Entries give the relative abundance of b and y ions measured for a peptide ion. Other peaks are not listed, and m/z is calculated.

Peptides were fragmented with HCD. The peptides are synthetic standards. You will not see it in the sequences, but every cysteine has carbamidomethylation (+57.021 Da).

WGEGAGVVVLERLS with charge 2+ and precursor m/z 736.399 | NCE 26
219.134 ; intensité 30 <y2>
244.108 ; intensité 250 <b2>
373.151 ; intensité 340 <b3>
375.235 ; intensité 200 <y3>
430.172 ; intensité 100 <b4>
501.209 ; intensité 290 <b5>
504.278 ; intensité 280 <y4>
558.231 ; intensité 60 <b6>
614.848 ; intensité 90 <y12^2+>
617.362 ; intensité 539 <y5>
627.336 ; intensité 200 <b12^2+>
643.359 ; intensité 40 <y13^2+>
657.299 ; intensité 330 <b7>
683.878 ; intensité 260 <b13^2+>
716.430 ; intensité 679 <y6>
756.367 ; intensité 220 <b8>
815.499 ; intensité 999 <y7>
855.436 ; intensité 120 <b9>
914.567 ; intensité 180 <y8>
968.520 ; intensité 50 <b10>
971.588 ; intensité 749 <y9>
1042.625 ; intensité 150 <y10>
1097.563 ; intensité 20 <b11>
1099.647 ; intensité 360 <y11>
1228.690 ; intensité 100 <y12>
1285.711 ; intensité 170 <y13>

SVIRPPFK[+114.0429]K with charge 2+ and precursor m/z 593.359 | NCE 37
147.113 ; intensité 779 <y1>
187.108 ; intensité 390 <b2>
389.251 ; intensité 519 <y2>
456.293 ; intensité 999 <b4>
500.309 ; intensité 120 <y7^2+>
536.319 ; intensité 170 <y3>
633.372 ; intensité 260 <y4>
730.425 ; intensité 889 <y5>
797.467 ; intensité 769 <b7>
886.526 ; intensité 330 <y6>
999.610 ; intensité 589 <y7>
1039.605 ; intensité 280 <b8>

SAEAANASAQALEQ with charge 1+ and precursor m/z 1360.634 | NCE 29
147.076 ; intensité 130 <y1>
159.076 ; intensité 60 <b2>
276.119 ; intensité 150 <y2>
288.119 ; intensité 90 <b3>
359.156 ; intensité 180 <b4>
389.203 ; intensité 160 <y3>
430.193 ; intensité 300 <b5>
460.240 ; intensité 170 <y4>
544.236 ; intensité 310 <b6>
588.299 ; intensité 370 <y5>
615.273 ; intensité 959 <b7>
659.336 ; intensité 170 <y6>
702.305 ; intensité 350 <b8>
746.368 ; intensité 150 <y7>
773.342 ; intensité 350 <b9>
817.405 ; intensité 100 <y8>
901.401 ; intensité 470 <b10>
931.448 ; intensité 60 <y9>
972.438 ; intensité 999 <b11>
1002.485 ; intensité 30 <y10>
1073.522 ; intensité 20 <y11>
1085.522 ; intensité 290 <b12>
1214.565 ; intensité 150 <b13>

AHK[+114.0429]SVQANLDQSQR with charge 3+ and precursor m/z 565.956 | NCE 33
175.119 ; intensité 100 <y1>
209.103 ; intensité 190 <b2>
303.178 ; intensité 40 <y2>
319.174 ; intensité 90 <b5^2+>
383.204 ; intensité 80 <b6^2+>
390.210 ; intensité 190 <y3>
418.722 ; intensité 50 <b7^2+>
451.241 ; intensité 70 <b3>
475.744 ; intensité 80 <b8^2+>
518.268 ; intensité 529 <y4>
532.286 ; intensité 60 <b9^2+>
538.273 ; intensité 30 <b4>
633.295 ; intensité 999 <y5>
637.342 ; intensité 100 <b5>
746.379 ; intensité 410 <y6>
765.400 ; intensité 160 <b6>
836.437 ; intensité 140 <b7>
860.422 ; intensité 310 <y7>
931.459 ; intensité 280 <y8>
950.480 ; intensité 90 <b8>
1059.518 ; intensité 60 <y9>